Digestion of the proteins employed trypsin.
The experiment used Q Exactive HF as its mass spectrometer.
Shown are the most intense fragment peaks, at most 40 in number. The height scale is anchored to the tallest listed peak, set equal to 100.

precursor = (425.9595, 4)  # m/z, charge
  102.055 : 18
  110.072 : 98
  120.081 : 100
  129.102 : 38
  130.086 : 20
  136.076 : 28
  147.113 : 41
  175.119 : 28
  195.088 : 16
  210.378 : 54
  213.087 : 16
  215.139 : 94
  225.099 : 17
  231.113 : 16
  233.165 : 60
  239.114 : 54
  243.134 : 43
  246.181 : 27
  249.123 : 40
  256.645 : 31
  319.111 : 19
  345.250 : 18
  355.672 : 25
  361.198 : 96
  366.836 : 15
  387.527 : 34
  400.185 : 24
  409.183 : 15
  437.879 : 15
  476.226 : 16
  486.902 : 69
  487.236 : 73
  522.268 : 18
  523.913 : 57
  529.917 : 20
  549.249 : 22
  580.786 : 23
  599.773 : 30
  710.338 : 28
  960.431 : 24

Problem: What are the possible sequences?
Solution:
  LEFITHSYPHDWR, 0.99

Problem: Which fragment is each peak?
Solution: imm. F at 120.081, imm. H at 110.072, y2 at 361.198, a2 at 215.139, y11³⁺ 13C at 487.236, y11³⁺ at 486.902, int(TH) at 239.114, b2 at 243.134, y9²⁺ at 599.773, y1 at 175.119, imm. Y at 136.076, y5 at 710.338, y5²⁺ at 355.672, y7 at 960.431, y9³⁺ at 400.185, y8²⁺ at 549.249, y12³⁺ at 529.917, imm. E at 102.055, int(HS) at 225.099, y3 at 476.226, y10³⁺ at 437.879

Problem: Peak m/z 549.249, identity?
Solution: The annotation at m/z 549.249 is y8²⁺, which stands for the last 8 residues (HSYPHDWR), charge 2+.

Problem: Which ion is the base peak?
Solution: That peak, m/z 120.081, is imm. F: the immonium ion of phenylalanine.

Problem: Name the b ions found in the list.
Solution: b2.